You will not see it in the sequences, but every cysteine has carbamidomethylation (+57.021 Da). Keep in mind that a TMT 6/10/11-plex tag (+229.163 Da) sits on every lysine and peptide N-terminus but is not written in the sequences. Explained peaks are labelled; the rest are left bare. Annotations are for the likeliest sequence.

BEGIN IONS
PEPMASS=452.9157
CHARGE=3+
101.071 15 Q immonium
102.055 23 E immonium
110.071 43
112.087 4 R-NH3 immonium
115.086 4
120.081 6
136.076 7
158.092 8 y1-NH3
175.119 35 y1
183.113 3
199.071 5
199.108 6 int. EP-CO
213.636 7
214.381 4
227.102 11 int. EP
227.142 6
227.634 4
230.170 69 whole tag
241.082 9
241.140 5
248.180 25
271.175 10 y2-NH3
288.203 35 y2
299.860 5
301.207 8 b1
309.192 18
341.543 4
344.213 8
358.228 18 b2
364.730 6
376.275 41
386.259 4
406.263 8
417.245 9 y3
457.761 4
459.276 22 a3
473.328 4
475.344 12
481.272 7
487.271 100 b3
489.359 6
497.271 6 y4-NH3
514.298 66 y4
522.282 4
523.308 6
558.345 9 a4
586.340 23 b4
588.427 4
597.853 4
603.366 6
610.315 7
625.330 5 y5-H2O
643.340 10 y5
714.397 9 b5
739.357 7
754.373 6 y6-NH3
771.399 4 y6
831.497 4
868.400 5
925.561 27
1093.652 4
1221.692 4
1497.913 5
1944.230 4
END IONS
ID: AGEVQEPELR
ID confidence: almost certain
Modified residues: only the fixed ones | Elemental formula: C55[13C]4H98N15[15N]O20 | Monoisotopic mass: 1355.7248 Da | Precursor mass error: +0.4 ppm | Matched intensity: 60% | Bonds covered: 9 of 9 | Species: Homo sapiens | Neutral mass: 1355.725 Da | Order taken from the database: none

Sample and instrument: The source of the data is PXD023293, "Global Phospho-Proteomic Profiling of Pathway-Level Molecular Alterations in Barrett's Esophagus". Species sampled: Homo sapiens. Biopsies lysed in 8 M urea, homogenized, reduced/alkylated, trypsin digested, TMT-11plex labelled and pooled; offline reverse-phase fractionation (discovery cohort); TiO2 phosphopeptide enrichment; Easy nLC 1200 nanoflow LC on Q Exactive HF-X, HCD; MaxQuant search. Conditions of this sample: material: esophageal biopsy; multiplexed: Barrett's esophagus, paired adjacent normal and non-Barrett's control biopsies. Proteolytic enzyme: trypsin. MS/MS acquired on Q Exactive HF-X. Multiply charged fragments may be listed at their singly charged m/z, since the data were charge-deconvoluted.